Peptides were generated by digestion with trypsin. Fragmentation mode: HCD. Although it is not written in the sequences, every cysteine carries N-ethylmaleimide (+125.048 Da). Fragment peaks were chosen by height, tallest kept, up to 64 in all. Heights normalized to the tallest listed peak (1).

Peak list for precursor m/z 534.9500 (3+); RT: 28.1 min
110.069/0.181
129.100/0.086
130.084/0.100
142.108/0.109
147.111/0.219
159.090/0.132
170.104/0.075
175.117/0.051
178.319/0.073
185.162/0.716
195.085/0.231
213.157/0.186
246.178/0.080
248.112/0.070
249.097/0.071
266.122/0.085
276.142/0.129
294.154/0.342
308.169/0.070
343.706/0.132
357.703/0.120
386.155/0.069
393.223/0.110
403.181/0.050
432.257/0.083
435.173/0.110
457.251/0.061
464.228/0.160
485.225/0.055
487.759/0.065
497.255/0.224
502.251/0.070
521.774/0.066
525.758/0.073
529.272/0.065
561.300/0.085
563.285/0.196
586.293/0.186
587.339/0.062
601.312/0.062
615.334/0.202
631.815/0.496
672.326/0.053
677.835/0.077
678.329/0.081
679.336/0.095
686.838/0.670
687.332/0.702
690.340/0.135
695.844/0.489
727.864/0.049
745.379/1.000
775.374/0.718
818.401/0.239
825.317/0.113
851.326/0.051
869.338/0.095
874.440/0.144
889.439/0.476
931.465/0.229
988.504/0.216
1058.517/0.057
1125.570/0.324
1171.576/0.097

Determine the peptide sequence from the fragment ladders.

Precursor m/z 534.9500 at 3+ works out to 1601.828 Da neutral mass.

y series | from C-terminus | start H2O + H+ (19.018):
y1 147.111: +128.093 = K
y2 246.178: +99.067 = V
y3 432.257: +186.079 = W
y4 561.300: +129.043 = E
y5 690.340: +129.040 = E
y6 818.401: +128.061 = Q
y7 889.439: +71.038 = A
y8 988.504: +99.065 = V
y9 1125.570: +137.066 = H
Last y ion to MH+: 477.27 = an open gap

Stepping through the b ions from the N-terminus, beginning from a proton (1.007):
b2 213.157: +212.150 = a gap, perhaps L/I + V
b ion 615.334: +402.177 = an open gap
b ion 1171.576: +556.242 = an open gap
Spacing between the final b ion and MH+ minus water: 413.25 = an open gap

Given the precursor mass, the b ion at 213.157 and the y ion at 1125.570 break bonds that are 265.12 apart: a gap, perhaps H + Q

Sequence with mass gaps: [212.150 Da][265.12 Da]HVAQEEWVK.

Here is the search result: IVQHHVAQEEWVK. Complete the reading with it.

IV accounts for the 212.150 gap (calc. 212.152).
QH accounts for the 265.12 gap (calc. 265.117).
Peptide mass: 1601.831 Da (calculated).

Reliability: firm, 99%
Interpreted peaks:
y1 +K	147.111
y2 +V	246.178
y3 +W	432.257
y4 +E	561.300
y5 +E	690.340
y6 +Q	818.401
y7 +A	889.439
y8 +V	988.504
y9 +H	1125.570
y9^2	563.285
y10^2 +H	631.815
y11^2 +Q	695.844
y11^3	464.228
y12^2 +V	745.379
y12^3	497.255
b2 +IV	213.157
b5 +QHH	615.334
b5^2	308.169
b6^2 +V	357.703
b7^2 +A	393.223
b8^2 +Q	457.251
b9^2 +E	521.774
b10 +E	1171.576
b10^2	586.293
b11^2 +W	679.336
y1-H2O	129.100
y1-NH3	130.084
y5-H2O	672.326
y11-H2O^2	686.838
y11-NH3^2	687.332
a2	185.162
a5	587.339
parent-NH3^3	529.272
internal QH	266.122
internal QHH	403.181
internal VQHH	502.251
immonium H	110.069
immonium W	159.090